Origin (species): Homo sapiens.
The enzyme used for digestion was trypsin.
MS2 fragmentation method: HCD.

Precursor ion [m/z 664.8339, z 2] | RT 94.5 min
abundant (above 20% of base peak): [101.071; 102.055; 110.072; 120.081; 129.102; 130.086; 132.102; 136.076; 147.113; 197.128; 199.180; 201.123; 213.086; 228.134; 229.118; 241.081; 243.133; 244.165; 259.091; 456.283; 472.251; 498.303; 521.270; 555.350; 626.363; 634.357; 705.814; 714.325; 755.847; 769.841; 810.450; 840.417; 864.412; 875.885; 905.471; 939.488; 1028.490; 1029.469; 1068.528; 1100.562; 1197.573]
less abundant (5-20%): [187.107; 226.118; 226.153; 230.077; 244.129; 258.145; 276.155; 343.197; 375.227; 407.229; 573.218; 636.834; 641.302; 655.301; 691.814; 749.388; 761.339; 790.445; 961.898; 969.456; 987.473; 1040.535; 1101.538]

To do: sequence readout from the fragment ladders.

A precursor at m/z 664.8339 with charge 2+ means a neutral mass of 1327.653 Da.

Beginning at water plus a proton (19.018), read the y ions from the C-terminus:
y1 132.102: +113.084 = L/I
y 987.473: +855.371 = a stretch that the mass alone does not identify
y 1100.562: +113.089 = L/I
Remaining mass between the last y ion and MH+: 228.10 = possibly D + L/I, or E + V, or M + P, or N + N (order not shown)

b ladder as read from the N-terminus, with a proton (1.007) as the base:
b2 229.118: +228.111 = possibly D + L/I, or E + V, or M + P (order not shown)
b4 498.303: +269.185 = possibly L/I + R (order not shown)
b5 626.363: +128.060 = Q
b7 810.450: +184.087 = possibly P + S (order not shown)
b8 939.488: +129.038 = E
b9 1068.528: +129.040 = E
b10 1197.573: +129.045 = E
Gap between the last b ion and the whole peptide (MH+, less water): 113.08 = L/I

Joining the ladders at b 498.303 and y 987.473: 156.11 = R

What the steps support is {228.111}LRQ{184.087}EEEL; they leave the rest open. Each L may be isoleucine.

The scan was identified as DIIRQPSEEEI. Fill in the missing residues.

The gap of 228.111 is DI, calculated 228.111.
The gap of 184.087 is PS, calculated 184.085.
Its calculated mass is 1327.662 Da, and the precursor gives 1327.653.

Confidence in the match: very strong
Annotated peaks: 132.10 = y1+ +I; 987.47 = y8+; 1100.56 = y9+ +I; 229.12 = b2+ +DI; 498.30 = b4+ +IR; 626.36 = b5+ +Q; 810.45 = b7+ +PS; 939.49 = b8+ +E; 1068.53 = b9+ +E; 1197.57 = b10+ +E; 243.13 = y2-H2O+; 969.46 = y8-H2O+; 201.12 = a2+; 1040.54 = a9+; 101.07 = immonium Q; 102.06 = immonium E